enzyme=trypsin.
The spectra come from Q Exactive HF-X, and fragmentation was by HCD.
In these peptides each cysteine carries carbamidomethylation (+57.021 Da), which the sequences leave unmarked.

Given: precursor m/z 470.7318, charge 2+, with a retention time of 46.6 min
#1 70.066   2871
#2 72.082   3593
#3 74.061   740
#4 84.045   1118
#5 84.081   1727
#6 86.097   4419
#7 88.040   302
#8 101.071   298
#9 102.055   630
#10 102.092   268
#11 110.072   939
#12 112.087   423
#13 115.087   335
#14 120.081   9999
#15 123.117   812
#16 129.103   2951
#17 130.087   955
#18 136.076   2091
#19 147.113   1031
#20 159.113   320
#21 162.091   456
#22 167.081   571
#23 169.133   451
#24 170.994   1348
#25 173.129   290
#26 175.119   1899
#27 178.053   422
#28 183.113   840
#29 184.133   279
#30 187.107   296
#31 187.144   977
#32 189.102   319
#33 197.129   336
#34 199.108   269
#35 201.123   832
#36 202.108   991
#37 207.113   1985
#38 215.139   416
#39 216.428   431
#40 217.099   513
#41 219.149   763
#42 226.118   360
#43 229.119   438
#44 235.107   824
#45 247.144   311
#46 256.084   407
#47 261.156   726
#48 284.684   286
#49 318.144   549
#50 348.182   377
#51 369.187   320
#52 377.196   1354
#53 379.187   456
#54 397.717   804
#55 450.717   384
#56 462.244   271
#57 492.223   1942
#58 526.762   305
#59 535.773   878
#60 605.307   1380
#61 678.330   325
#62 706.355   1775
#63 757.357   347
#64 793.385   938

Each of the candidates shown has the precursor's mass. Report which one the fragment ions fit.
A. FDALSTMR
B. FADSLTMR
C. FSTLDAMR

Selected: C, FSTLDAMR. Tally of matched b and y ions: 2 for A, 2 for B and 7 for C.

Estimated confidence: 99%
Peaks accounted for: 120.081: imm F, 86.097: imm L/I, 207.113: a2, 492.223: y4, 175.119: y1, 706.355: y6, 605.307: y5, 377.196: y3, 187.144: internal TL-CO, 793.385: y7, 201.123: internal LD-CO, 235.107: b2, 74.061: imm T, 318.144: b3-H2O, 217.099: b2-H2O, 229.119: internal LD, 112.087: imm R-NH3, 215.139: internal TL, 197.129: internal TL-H2O, 88.040: imm D